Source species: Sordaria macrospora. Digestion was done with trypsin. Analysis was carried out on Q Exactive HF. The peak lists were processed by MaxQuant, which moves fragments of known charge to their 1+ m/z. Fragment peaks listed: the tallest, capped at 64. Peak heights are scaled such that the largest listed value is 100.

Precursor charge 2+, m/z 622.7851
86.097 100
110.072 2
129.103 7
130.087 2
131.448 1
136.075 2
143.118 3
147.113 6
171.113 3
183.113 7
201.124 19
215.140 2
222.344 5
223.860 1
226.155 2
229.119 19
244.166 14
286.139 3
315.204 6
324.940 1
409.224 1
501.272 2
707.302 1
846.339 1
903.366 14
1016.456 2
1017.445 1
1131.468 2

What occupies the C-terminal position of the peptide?
Lysine, written K.

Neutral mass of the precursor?
1243.556 Da. Working: subtract the proton mass 1.00728 from the m/z, then multiply by 2.

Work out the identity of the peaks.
[(86.097, "immonium L/I"), (201.124, "a2"), (229.119, "b2"), (244.166, "y2"), (903.366, "y9"), (129.103, "y1-18"), (147.113, "y1"), (315.204, "y3"), (143.118, "internal-IG-28"), (286.139, "internal-DIG"), (171.113, "internal-IG"), (501.272, "y5"), (130.087, "y1-17"), (1016.456, "y10"), (1131.468, "y11"), (226.155, "y2-18"), (846.339, "y8")]

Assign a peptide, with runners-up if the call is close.
IDIGDDDADAPK (0.99)